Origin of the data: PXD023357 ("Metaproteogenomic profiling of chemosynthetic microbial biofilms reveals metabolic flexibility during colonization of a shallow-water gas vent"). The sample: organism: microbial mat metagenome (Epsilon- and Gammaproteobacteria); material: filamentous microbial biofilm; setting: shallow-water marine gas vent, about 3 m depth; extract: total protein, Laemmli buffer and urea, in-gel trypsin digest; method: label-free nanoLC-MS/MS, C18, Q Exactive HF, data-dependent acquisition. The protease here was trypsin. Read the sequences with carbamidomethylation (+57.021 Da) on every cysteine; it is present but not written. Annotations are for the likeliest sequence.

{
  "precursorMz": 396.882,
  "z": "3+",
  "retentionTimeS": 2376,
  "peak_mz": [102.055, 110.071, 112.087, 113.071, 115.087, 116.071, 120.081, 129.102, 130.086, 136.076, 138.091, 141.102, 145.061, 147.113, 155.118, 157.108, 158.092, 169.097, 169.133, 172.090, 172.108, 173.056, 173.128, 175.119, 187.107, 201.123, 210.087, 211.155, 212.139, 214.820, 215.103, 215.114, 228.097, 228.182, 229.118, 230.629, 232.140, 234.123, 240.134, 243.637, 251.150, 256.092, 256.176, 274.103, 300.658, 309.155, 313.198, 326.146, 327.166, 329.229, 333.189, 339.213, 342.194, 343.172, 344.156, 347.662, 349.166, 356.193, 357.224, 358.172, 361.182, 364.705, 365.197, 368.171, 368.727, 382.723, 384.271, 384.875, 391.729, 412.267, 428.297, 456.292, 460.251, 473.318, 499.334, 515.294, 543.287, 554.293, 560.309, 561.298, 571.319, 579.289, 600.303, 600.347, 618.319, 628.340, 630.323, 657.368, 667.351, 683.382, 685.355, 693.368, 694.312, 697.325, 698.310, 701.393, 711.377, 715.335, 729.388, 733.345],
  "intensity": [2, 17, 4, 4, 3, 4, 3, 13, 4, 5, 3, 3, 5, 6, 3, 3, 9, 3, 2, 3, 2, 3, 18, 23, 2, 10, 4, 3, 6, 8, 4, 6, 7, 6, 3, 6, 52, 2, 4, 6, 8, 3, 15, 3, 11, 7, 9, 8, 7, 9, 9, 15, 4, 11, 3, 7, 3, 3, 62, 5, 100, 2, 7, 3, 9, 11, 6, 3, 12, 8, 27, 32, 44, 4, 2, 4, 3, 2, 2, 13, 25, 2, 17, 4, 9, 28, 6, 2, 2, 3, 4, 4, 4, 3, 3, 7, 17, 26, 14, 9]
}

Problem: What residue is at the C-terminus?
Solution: R (arginine).

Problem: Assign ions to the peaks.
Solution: 175.119 (y1), 232.140 (y2), 361.182 (y3), 460.251 (y4), 230.629 (y4++), 561.298 (y5), 618.319 (y6), 733.345 (y7), 256.176 (b2), 357.224 (b3), 456.292 (b4), 571.319 (b5), 628.340 (b6), 729.388 (b7), 365.197 (b7++), 157.108 (y1-H2O), 158.092 (y1-NH3), 215.114 (y2-NH3), 343.172 (y3-H2O), 344.156 (y3-NH3), 172.090 (y3-H2O++), 543.287 (y5-H2O), 600.303 (y6-H2O), 300.658 (y6-H2O++), 715.335 (y7-H2O), 358.172 (y7-H2O++), 120.081 (b2-NH3++), 339.213 (b3-H2O), 554.293 (b5-NH3), 711.377 (b7-H2O), 356.193 (b7-H2O++), 228.182 (a2), 329.229 (a3), 428.297 (a4), 600.347 (a6), 701.393 (a7), 145.061 (int N[Deamidated]G-CO), 173.056 (int N[Deamidated]G), 173.128 (int VT-CO), 187.107 (int VN[Deamidated]-CO), 201.123 (int VT), 215.103 (int VN[Deamidated]), 229.118 (int VE), 256.092 (int N[Deamidated]GT-H2O), 274.103 (int N[Deamidated]GT), 102.055 (immonium E), 112.087 (immonium R-NH3)

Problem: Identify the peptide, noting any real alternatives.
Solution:
1. RVTVN[Deamidated]GTVEGR: firm, 99%

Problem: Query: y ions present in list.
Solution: y1, y2, y3, y4, y5, y6 and y7.

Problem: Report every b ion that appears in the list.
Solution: b2, b3, b4, b5, b6 and b7.